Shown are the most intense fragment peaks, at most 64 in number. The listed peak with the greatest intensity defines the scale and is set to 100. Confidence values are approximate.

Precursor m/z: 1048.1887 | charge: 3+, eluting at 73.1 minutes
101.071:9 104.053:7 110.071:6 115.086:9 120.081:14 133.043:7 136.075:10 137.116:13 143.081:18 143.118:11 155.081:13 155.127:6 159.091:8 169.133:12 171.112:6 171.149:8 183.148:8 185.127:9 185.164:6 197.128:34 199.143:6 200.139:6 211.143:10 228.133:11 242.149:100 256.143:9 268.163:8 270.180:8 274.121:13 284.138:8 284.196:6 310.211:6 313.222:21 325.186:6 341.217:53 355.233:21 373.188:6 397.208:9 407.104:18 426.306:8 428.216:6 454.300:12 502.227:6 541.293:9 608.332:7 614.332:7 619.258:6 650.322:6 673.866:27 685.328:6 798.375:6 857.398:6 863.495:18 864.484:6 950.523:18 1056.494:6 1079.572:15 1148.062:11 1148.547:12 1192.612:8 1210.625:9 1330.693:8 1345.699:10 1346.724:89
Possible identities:
1. AAVVLC[+57.0215]MDVGFTMSNSIPGIESPFEQAK[+8.0142]K[+8.0142] (probable, 90%)
Modifications: carbamidomethylation on C6, a heavy SILAC label on K28 and a heavy SILAC label on K29 | Chemical formula: C125[13C]12H220N30[15N]4O43S3 | Monoisotopic mass: 3141.5520 Da | Mass error: -2.4 ppm | Explained intensity: 67% | Cleavages seen: 10 of 28 | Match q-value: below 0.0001 | Protein's organism: Homo sapiens | Order not shown by the fragments: M7-I17, P18-I20, P23-K28
Interpreted peaks: {"101.07": "Q immonium", "104.05": "M immonium", "115.09": "a2", "120.08": "F immonium", "133.04": "C(cam) immonium", "137.12": "y1-H2O", "143.08": "b2", "143.12": "AV-CO internal", "155.08": "PG internal", "155.13": "y1", "171.11": "AV internal", "171.15": "VV-CO internal", "183.15": "IP-CO internal", "199.14": "VV internal", "211.14": "IP internal", "242.15": "b3", "268.16": "IPG internal", "270.18": "AVV internal", "274.12": "LC[+57.0215] internal", "313.22": "a4", "341.22": "b4", "373.19": "VLC[+57.0215] internal", "397.21": "PGIE internal", "407.10": "C[+57.0215]MD internal", "426.31": "a5", "454.30": "b5", "502.23": "PFEQ internal", "614.33": "b6", "673.87": "y12^2", "863.50": "y7", "950.52": "y8", "1079.57": "y9", "1346.72": "y12"}

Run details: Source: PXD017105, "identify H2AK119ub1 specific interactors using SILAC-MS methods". Sample origin: Homo sapiens. The study seeks nuclear proteins that bind specifically to nucleosomes carrying H2A lysine 119 monoubiquitination. Immobilised unmodified H2A or H2AK119ub1 mononucleosomes were incubated with SILAC light or heavy 293T nuclear extracts, and the pull-downs were combined and analysed in forward and label-swapped reverse experiments, each in duplicate. Digestion protease: trypsin. Peptides were fragmented with HCD and the spectra were recorded on Q Exactive.